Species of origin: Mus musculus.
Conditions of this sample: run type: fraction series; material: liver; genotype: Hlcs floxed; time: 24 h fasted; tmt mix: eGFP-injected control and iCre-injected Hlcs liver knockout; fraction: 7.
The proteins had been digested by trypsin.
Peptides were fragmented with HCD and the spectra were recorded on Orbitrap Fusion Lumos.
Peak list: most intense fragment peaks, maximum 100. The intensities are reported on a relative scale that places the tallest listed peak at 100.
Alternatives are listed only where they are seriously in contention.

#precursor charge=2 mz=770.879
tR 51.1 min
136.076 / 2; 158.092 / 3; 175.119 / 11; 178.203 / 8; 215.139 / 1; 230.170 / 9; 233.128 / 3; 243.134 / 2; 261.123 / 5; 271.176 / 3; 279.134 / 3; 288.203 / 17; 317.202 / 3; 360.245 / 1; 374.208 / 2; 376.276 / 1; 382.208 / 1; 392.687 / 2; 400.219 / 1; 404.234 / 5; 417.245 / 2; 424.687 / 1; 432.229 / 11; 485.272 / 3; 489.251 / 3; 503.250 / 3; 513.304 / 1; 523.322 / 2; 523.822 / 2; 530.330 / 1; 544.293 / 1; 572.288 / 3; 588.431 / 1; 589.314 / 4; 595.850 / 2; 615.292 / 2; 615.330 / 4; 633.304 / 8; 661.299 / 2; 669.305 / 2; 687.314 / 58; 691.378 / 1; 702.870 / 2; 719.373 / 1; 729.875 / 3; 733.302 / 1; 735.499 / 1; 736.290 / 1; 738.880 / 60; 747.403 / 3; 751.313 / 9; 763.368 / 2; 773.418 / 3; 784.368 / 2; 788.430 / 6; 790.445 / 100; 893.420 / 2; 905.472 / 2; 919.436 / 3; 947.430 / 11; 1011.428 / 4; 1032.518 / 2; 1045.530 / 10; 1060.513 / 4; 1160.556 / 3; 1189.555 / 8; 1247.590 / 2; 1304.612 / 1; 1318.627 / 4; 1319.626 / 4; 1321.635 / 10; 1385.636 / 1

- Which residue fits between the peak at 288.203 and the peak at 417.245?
  The interval measures 129.042 and matches glutamate (E), residue mass 129.043.

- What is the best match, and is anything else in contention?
  [+229.1629]-SDGM[+15.9949]DPYIELR (confidence 0.99)

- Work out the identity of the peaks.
  136.08 [imm Y], 158.09 [y1-NH3], 175.12 [y1], 230.17 [cleaved tag], 271.18 [y2-NH3], 288.20 [y2], 317.20 [b1], 374.21 [internal-PYI], 400.22 [y3-NH3], 404.23 [a2], 417.25 [y3], 432.23 [b2], 489.25 [b3], 503.25 [internal-PYIE], 513.30 [y4-NH3], 530.33 [y4], 572.29 [b4-CH4SO], 687.31 [b5-CH4SO], 733.30 [b5-H2O], 738.88 [precursor-CH4SO 2+], 751.31 [b5], 773.42 [y6-NH3], 784.37 [b6-CH4SO], 790.45 [y6], 905.47 [y7], 947.43 [b7-CH4SO], 1011.43 [b7], 1045.53 [y9-CH4SO], 1060.51 [b8-CH4SO], 1160.56 [y10-CH4SO], 1189.56 [b9-CH4SO]

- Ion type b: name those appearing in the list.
  b1, b2, b3, b5 and b7.